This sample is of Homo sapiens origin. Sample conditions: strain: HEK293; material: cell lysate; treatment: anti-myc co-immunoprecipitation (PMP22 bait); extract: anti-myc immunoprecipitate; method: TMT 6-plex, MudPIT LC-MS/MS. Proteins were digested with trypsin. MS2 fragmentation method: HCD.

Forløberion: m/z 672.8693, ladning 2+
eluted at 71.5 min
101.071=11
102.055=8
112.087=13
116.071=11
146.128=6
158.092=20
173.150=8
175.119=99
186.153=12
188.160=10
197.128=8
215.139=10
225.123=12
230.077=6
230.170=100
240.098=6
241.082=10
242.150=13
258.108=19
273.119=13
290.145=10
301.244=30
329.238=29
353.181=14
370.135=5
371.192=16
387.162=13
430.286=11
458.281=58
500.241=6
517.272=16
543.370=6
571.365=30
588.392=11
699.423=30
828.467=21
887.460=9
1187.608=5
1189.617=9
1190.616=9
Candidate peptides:
1. [TMT6plex]-VELQELNDR, confident
PTMs: a TMT 6/10/11-plex tag on the N-terminus
Mass error: -0.5 ppm
Share of listed intensity explained: 83%
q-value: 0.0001
Fragment ions: 101.071 is imm Q; 102.055 is imm E; 112.087 is imm R-17; 158.092 is y1-17; 175.119 is y1; 230.077 is int(ND); 230.170 is intact tag; 240.098 is int(QE-18); 242.150 is int(LQ); 258.108 is int(QE); 273.119 is y2-17; 290.145 is y2; 301.244 is a1; 329.238 is b1; 353.181 is int(ELQ-18); 371.192 is int(ELQ); 387.162 is y3-17; 430.286 is a2; 458.281 is b2; 500.241 is y4-17; 517.272 is y4; 543.370 is a3; 571.365 is b3; 699.423 is b4; 828.467 is b5; 887.460 is y7